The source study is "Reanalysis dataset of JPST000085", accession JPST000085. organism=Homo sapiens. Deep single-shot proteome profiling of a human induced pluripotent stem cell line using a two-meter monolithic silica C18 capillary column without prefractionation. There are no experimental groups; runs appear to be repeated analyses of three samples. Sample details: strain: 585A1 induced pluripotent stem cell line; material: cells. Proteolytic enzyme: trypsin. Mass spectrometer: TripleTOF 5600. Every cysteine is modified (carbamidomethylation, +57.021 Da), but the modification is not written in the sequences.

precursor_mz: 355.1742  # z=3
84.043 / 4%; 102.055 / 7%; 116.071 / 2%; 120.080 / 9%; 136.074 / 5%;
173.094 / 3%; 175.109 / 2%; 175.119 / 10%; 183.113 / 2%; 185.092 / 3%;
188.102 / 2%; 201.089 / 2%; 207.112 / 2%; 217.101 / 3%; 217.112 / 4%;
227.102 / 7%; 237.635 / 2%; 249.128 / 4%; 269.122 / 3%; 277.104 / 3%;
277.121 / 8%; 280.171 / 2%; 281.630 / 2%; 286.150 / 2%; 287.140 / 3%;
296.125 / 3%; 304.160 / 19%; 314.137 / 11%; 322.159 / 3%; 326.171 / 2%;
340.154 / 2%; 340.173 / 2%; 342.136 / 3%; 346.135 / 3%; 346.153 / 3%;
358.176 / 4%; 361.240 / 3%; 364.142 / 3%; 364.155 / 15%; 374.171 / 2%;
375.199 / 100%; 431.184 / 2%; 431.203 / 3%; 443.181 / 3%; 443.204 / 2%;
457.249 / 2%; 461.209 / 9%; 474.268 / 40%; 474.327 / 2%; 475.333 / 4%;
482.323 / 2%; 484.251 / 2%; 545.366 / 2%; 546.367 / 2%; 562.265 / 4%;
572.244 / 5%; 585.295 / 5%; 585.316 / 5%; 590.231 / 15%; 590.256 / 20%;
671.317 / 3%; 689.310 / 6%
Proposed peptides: {"FESPEVAER": "99%"}
Modifications: none; Formula: C46H70N12O17; Calculated mass: 1062.4982 Da; Mass error: +2.4 ppm; Intensity explained: 75%; Bonds covered: 7 of 8; Neutral mass: 1062.501 Da
Labelled peaks: 175.119 -> y1; 304.160 -> y2; 375.199 -> y3; 188.102 -> y3^2+; 474.268 -> y4; 237.635 -> y4^2+; 277.121 -> b2; 364.155 -> b3; 461.209 -> b4; 590.256 -> b5; 689.310 -> b6; 286.150 -> y2-H2O; 287.140 -> y2-NH3; 358.176 -> y3-NH3; 457.249 -> y4-NH3; 585.295 -> y5-H2O; 346.135 -> b3-H2O; 572.244 -> b5-H2O; 249.128 -> a2; 173.094 -> int AE-CO; 185.092 -> int SP; 201.089 -> int AE; 227.102 -> int PE; 296.125 -> int ESP-H2O; 314.137 -> int ESP; 326.171 -> int PEV; 443.181 -> int ESPE; 102.055 -> immonium E; 120.080 -> immonium F